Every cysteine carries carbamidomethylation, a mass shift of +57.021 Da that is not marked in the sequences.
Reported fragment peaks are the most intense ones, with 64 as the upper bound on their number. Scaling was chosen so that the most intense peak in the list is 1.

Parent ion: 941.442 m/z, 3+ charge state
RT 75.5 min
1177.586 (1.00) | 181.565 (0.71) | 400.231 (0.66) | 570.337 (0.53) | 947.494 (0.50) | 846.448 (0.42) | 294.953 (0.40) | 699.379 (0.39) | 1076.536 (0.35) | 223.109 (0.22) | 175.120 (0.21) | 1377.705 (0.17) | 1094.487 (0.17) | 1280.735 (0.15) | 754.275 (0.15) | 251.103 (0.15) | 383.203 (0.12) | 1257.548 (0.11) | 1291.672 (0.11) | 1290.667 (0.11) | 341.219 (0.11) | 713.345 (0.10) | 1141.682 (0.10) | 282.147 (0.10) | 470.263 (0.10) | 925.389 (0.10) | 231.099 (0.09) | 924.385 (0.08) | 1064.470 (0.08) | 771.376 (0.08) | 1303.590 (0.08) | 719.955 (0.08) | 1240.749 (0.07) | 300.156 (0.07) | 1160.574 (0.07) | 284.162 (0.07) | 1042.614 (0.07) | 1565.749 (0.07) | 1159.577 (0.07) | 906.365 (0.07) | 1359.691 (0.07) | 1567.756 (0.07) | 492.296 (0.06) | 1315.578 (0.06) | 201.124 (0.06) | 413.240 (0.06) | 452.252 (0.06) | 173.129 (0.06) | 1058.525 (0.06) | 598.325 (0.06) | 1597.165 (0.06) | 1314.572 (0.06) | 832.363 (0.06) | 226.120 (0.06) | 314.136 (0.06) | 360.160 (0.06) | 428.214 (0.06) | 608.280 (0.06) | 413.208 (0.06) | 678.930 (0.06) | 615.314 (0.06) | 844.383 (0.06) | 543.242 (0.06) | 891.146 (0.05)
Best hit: SYMDQEK[Acetyl]K[Acetyl]YGMSITETFEK[Acetyl]PQR
Reliability: 0.90
PTMs: acetylation on K7, acetylation on K8 and acetylation on K19; Intensity explained: 71%; Bonds covered: 16 of 21; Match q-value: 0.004; Observed mass: 2821.304 Da; Residues whose order the peaks leave open: S1-Y2, M3-E6, P20-Q21
Peak annotations: y_1+ at 175.120 | y_3+ at 400.231 | y_4+ at 570.337 | y_5+ at 699.379 | y_6+ at 846.448 | y_7+ at 947.494 | y_8+ at 1076.536 | y_9+ at 1177.586 | y_10+ at 1290.667 | y_11+ at 1377.705 | b_2+ at 251.103 | b_6+ at 754.275 | b_7+ at 924.385 | b_8+ at 1094.487 | b_9+ at 1257.548 | b_10+ at 1314.572 | y_3-NH3+ at 383.203 | y_8-H2O+ at 1058.525 | y_9-H2O+ at 1159.577 | y_11-H2O+ at 1359.691 | b_7-H2O+ at 906.365 | a_2+ at 223.109 | internal SI-CO at 173.129 | internal SI at 201.124 | internal PQ at 226.120 | internal TE at 231.099 | internal EK[Acetyl]-H2O at 282.147 | internal EK[Acetyl] at 300.156 | internal K[Acetyl]K[Acetyl] at 341.219 | internal QEK[Acetyl] at 428.214 | internal EK[Acetyl]K[Acetyl]-H2O at 452.252 | internal EK[Acetyl]K[Acetyl] at 470.263 | internal DQEK[Acetyl] at 543.242 | internal QEK[Acetyl]K[Acetyl] at 598.325 | b_7+ isotope at 925.389 | y_9-H2O+ isotope at 1160.574 | y_10+ isotope at 1291.672 | b_10+ isotope at 1315.578

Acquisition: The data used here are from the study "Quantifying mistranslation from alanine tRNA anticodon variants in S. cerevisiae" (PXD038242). The sample analysed here came from Saccharomyces cerevisiae. The digestion used trypsin. The instrument in this experiment was Orbitrap Eclipse; ions were fragmented by HCD.